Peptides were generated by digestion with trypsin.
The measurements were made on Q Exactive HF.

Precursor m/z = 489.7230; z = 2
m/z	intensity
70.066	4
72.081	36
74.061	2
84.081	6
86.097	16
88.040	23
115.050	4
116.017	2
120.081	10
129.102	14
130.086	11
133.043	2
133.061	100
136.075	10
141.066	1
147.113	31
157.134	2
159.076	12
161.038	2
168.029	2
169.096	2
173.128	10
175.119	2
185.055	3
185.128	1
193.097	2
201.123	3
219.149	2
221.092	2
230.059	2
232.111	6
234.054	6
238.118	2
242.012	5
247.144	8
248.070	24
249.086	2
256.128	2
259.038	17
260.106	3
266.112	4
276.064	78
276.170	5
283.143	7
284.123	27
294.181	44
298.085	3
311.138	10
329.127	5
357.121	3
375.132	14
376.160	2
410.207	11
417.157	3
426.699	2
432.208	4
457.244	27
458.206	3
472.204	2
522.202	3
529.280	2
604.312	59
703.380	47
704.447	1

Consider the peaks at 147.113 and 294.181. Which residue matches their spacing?
The interval measures 147.068 and matches phenylalanine (F), residue mass 147.068.

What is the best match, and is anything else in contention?
DC(cam)VFYFK (99%)

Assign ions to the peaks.
72.081 [immonium V], 84.081 [immonium K-17], 88.040 [a1], 120.081 [immonium F], 129.102 [y1-18], 130.086 [y1-17], 133.043 [immonium C(cam)], 136.075 [immonium Y], 147.113 [y1], 219.149 [internal VF-28], 232.111 [internal C(cam)V-28], 247.144 [internal VF], 248.070 [a2], 260.106 [internal C(cam)V], 276.064 [b2], 276.170 [y2-18], 283.143 [internal FY-28], 294.181 [y2], 311.138 [internal FY], 357.121 [b3-18], 375.132 [b3], 410.207 [internal VFY], 432.208 [y6(2+)], 457.244 [y3], 458.206 [internal FYF], 522.202 [b4], 604.312 [y4], 703.380 [y5]

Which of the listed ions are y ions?
y1, y2, y3, y4, y5 and y6.